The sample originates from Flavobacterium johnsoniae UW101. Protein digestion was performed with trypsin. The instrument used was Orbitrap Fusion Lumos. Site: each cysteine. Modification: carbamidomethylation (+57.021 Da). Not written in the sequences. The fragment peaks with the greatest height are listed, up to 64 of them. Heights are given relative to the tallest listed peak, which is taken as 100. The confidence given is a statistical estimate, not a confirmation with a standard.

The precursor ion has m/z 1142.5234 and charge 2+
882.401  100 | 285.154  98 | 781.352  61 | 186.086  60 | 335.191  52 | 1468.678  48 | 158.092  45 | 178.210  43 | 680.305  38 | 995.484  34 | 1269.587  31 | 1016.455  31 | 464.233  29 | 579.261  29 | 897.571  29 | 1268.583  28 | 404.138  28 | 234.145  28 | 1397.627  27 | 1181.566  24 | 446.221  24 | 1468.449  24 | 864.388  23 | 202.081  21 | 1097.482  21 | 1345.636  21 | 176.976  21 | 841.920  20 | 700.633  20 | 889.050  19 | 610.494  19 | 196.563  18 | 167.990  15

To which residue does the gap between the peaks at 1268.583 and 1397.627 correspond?
The two peaks differ by 129.044; this matches glutamate (E), residue mass 129.043.

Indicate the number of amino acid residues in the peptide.
Peptide length = 21 residues.

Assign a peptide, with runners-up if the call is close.
NAVSNSDKAESWITTTDETSK
Estimated confidence: near certain

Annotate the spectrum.
  882.401 y8
  285.154 b3
  781.352 y7
  186.086 b2
  335.191 y3
  1468.678 y13
  158.092 a2
  680.305 y6
  995.484 y9
  1269.587 y11 M+1
  1016.455 b10
  464.233 y4
  579.261 y5
  1268.583 y11
  404.138 int(SNSD)
  234.145 y2
  1397.627 y12
  1181.566 y10
  446.221 y4-H2O
  864.388 y8-H2O
  202.081 int(SN)

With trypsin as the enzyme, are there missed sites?
1; cleavage was missed after K8.

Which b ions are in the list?
b2, b3 and b10.